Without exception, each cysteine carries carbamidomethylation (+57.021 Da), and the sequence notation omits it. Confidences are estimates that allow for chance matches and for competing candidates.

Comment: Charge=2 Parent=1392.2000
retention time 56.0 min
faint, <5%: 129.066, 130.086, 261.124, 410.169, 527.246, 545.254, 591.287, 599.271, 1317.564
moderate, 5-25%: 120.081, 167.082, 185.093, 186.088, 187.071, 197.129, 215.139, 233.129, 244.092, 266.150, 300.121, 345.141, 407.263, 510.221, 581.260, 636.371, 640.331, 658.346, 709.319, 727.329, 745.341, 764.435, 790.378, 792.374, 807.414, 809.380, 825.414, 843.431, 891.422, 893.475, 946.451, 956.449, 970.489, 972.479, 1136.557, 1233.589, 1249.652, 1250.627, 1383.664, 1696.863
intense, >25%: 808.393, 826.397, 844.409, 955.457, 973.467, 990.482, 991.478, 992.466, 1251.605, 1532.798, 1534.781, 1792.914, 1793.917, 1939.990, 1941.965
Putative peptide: GQ(deam)LTTDQVFPYPSVLNEEQTQFLK (tentative); or GQLTTDQ(deam)VFPYPSVLNEEQTQFLK (doubtful); or GQLTTDQVFPYPSVLNEEQTQFLK isolated at M+1 (doubtful)
Protein match: Very long-chain specific acyl-CoA dehydrogenase, mitochondrial (ACADVL, P49748)
Residues: 80-103
Measured neutral mass: 2782.385 Da
Identified fragments, assuming the first:
* 1793.92 = y15 13C
* 1792.91 = y15
* 991.48 = b9
* 844.41 = b8
* 1532.80 = y13
* 826.40 = b8-H2O
* 973.47 = b9-H2O
* 1251.61 = b11
* 1939.99 = y16
* 407.26 = y3
* 120.08 = Imm-F
* 636.37 = y5
* 745.34 = b7
* 1136.56 = y9
* 1249.65 = y10
* 727.33 = b7-H2O
* 893.48 = y7
* 244.09 = DQ internal
* 185.09 = PS internal
* 215.14 = LT internal
* 233.13 = PY-CO internal
* 345.14 = TDQ internal
* 640.33 = PSVLNE internal
* 187.07 = b2
* 1233.59 = b11-H2O
* 970.49 = y16^2+
* 167.08 = PS-H2O internal
* 1383.66 = prec-NH3^2+
* 764.44 = y6
* 197.13 = LT-H2O internal
* 599.27 = b6-H2O
* 261.12 = PY internal
* 130.09 = y1-NH3

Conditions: The biological source of the sample is Homo sapiens. Digestion protease: trypsin. Fragmentation technique: HCD.